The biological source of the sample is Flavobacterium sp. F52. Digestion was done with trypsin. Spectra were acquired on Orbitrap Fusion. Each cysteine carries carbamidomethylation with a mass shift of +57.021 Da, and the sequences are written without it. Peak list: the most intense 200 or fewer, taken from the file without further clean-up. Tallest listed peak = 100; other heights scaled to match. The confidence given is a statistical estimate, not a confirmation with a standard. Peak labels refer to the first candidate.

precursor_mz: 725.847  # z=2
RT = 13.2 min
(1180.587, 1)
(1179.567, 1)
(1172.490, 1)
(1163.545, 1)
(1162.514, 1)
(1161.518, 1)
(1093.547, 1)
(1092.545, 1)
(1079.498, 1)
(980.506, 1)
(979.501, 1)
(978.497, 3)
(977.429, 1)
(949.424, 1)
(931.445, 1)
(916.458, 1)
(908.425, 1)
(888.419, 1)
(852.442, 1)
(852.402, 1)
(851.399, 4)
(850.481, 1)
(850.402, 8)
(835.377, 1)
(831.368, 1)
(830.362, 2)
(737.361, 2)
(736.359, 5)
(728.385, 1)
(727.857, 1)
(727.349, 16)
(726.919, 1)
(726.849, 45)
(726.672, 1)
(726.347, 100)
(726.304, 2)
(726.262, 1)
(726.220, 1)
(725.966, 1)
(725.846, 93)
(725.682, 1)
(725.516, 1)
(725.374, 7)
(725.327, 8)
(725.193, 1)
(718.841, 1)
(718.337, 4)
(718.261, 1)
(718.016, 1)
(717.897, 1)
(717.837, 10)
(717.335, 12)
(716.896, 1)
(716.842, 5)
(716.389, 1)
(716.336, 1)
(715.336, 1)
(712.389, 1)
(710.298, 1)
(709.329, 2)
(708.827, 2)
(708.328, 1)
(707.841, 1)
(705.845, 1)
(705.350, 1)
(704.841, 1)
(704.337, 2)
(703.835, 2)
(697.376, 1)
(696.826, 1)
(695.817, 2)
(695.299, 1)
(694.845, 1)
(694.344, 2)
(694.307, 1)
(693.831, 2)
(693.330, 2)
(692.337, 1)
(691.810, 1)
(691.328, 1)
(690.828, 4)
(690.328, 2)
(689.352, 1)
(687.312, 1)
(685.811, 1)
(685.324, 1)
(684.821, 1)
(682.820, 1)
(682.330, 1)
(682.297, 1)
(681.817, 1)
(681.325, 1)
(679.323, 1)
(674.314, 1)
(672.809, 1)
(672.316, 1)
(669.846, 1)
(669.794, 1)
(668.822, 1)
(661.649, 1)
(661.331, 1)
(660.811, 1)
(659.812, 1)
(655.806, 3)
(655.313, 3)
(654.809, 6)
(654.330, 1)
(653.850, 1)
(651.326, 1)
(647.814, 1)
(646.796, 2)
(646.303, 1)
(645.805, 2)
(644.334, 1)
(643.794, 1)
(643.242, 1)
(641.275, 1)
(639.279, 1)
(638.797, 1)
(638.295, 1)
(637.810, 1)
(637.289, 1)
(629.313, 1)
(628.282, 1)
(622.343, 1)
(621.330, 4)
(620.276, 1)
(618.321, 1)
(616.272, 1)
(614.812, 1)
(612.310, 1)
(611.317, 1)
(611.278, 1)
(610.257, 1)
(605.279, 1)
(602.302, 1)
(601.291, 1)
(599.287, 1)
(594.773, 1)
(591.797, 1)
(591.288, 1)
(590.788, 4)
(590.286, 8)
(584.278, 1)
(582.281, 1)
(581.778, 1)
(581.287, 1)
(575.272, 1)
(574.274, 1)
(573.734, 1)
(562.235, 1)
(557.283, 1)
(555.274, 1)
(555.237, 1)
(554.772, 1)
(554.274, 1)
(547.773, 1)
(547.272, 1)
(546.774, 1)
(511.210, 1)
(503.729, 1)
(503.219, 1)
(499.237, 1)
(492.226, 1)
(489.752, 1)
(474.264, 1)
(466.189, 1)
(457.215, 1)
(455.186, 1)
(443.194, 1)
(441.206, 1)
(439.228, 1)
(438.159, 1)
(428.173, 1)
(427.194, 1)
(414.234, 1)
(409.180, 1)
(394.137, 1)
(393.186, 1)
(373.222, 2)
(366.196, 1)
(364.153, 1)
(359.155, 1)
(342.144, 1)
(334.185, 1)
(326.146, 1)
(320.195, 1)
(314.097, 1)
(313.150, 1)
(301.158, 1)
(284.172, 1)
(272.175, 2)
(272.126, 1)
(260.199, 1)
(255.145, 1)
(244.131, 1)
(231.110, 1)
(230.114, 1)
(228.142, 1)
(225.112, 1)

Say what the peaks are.
m/z 725.846: p^2
m/z 717.335: p-NH3^2
m/z 717.837: p-NH3^2 M+1
m/z 850.402: y7
m/z 590.286: y10^2
m/z 654.809: y11^2
m/z 716.842: p-H2O^2
m/z 736.359: y6
m/z 621.330: y5
m/z 690.828: y12^2 M+1
m/z 590.788: y10^2 M+1
m/z 851.399: y7 M+1
m/z 655.313: y11^2 M+1
m/z 978.497: y8
m/z 690.328: y12^2
m/z 272.175: y2
m/z 373.222: y3
m/z 830.362: b8
m/z 645.805: y11-H2O^2
m/z 737.361: y6 M+1
m/z 474.264: y4
m/z 581.778: y10-NH3^2
m/z 546.774: y9^2
m/z 547.272: y9^2 M+1
m/z 1093.547: y9 M+1
m/z 646.303: y11-H2O^2 M+1
m/z 1092.545: y9
m/z 1179.567: y10
m/z 715.336: b7
m/z 601.291: b6
m/z 831.368: b8 M+1
m/z 272.126: b3
m/z 591.288: y10^2 M+2
m/z 691.328: y12^2 M+2
m/z 716.336: b7 M+1
m/z 681.817: y12-NH3^2
m/z 681.325: y12-H2O^2
m/z 255.145: y2-NH3
m/z 979.501: y8 M+1
m/z 852.402: y7 M+2
m/z 977.429: b9
m/z 455.186: b5-H2O
m/z 582.281: y10-NH3^2 M+1
m/z 638.797: b12^2
m/z 980.506: y8 M+2
m/z 359.155: b4
m/z 581.287: y10-H2O^2
m/z 1162.514: b11-H2O M+1
m/z 1161.518: b11-H2O
m/z 244.131: a3
m/z 489.752: y8^2
m/z 547.773: y9^2 M+2

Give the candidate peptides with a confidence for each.
AAESNKNDFTTPR, 99%

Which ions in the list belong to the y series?
y2, y3, y4, y5, y6, y7, y8, y9, y10, y11 and y12.

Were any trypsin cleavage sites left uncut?
Count: 1. Location: after K6.